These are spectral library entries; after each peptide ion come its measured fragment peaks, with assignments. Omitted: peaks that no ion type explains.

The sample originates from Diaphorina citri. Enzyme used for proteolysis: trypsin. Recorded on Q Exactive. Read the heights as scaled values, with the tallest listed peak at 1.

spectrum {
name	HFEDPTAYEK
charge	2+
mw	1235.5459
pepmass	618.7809
m/z, rel_int, annotation
102.055, 0.078, imm(E)
110.071, 1.000, imm(H)
120.080, 0.059, imm(F)
129.102, 0.169, y1-H2O
130.086, 0.125, y1-NH3
136.076, 0.288, imm(Y)
147.112, 0.214, y1
257.139, 0.283, a2
276.154, 0.087, y2
285.133, 0.322, b2
439.217, 0.100, y3
529.206, 0.104, b4
708.361, 0.140, y6
798.345, 0.092, b7
952.417, 0.062, y8
961.402, 0.073, b8
1099.478, 0.113, y9
}
ID confidence: firm

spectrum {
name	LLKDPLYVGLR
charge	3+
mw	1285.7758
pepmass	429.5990
m/z, rel_int, annotation
136.076, 1.000, imm(Y)
158.092, 0.082, y1-NH3
175.118, 0.356, y1
199.180, 0.091, a2
235.144, 0.147, internal YV-CO
263.140, 0.061, internal YV
328.197, 0.095, y3-NH3
341.183, 0.062, internal KDP
345.225, 0.500, y3
444.294, 0.414, y4
454.266, 0.090, internal LKDP
470.296, 0.106, b4
567.352, 0.112, b5
607.356, 0.441, y5
680.426, 0.068, b6
817.493, 0.139, y7
}
ID confidence: firm

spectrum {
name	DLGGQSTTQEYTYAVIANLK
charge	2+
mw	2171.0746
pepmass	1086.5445
m/z, rel_int, annotation
186.087, 0.150, internal GQ
201.123, 0.557, a2
216.098, 0.104, internal QS
228.134, 0.068, internal NL
229.118, 0.290, b2
243.109, 0.335, internal GGQ
260.197, 0.291, y2
265.118, 0.079, internal YT
286.140, 0.240, b3
299.171, 0.175, internal IAN
330.138, 0.094, internal GGQS
343.161, 0.280, b4
356.192, 0.088, internal LGGQ
357.214, 0.097, y3-NH3
374.240, 0.339, y3
445.277, 0.909, y4
453.209, 0.133, b5-H2O
471.219, 0.428, b5
558.362, 1.000, y5
657.431, 0.326, y6
728.465, 0.383, y7
742.342, 0.127, b8-H2O
891.528, 0.333, y8
992.575, 0.419, y9
1017.448, 0.280, b10
1155.646, 0.735, y10
1284.691, 0.628, y11
1395.720, 0.205, y12-NH3
1412.743, 0.373, y12
1513.788, 0.509, y13
1614.844, 0.353, y14
1701.874, 0.555, y15
}
ID confidence: firm